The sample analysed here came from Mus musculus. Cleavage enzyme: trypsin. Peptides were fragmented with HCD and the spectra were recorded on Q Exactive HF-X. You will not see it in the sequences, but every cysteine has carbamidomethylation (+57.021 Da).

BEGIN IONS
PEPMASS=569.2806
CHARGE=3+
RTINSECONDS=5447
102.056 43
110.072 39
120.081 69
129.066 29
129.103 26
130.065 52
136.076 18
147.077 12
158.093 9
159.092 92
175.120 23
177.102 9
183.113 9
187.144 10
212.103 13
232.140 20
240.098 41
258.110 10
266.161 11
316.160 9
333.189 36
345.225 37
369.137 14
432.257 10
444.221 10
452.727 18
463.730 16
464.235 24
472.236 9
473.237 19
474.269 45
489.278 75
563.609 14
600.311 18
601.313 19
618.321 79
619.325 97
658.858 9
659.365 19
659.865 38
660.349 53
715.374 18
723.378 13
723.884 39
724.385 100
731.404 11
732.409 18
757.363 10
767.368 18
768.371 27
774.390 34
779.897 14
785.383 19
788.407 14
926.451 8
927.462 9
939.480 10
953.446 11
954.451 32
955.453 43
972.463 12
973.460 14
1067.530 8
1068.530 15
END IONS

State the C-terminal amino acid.
Arginine, i.e. R.

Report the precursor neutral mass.
Subtract 1.00728 from the m/z and multiply the result by 3: 1704.820 Da.

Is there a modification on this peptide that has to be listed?
No, none.

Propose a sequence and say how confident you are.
{"HKWFEGFNWEGLR": "very strong, 99%"}

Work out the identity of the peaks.
175.120 is y1 +R | 345.225 is y3 +GL | 474.269 is y4 +E | 660.349 is y5 +W | 774.390 is y6 +N | 266.161 is b2 +HK | 785.383 is b6 | 158.093 is y1-NH3 | 757.363 is y6-NH3 | 452.727 is y7-NH3++ | 767.368 is b6-H2O | 563.609 is p-NH3+++ | 102.056 is immonium E | 110.072 is immonium H | 120.081 is immonium F | 159.092 is immonium W
Likely interfering peptide: EQELREWIEGVTGR/3 at m/z 567.96, with 232.140 is y2 | 258.110 is b2 | 333.189 is y3 | 432.257 is y4 | 489.278 is y5 | 618.321 is y6 | 731.404 is y7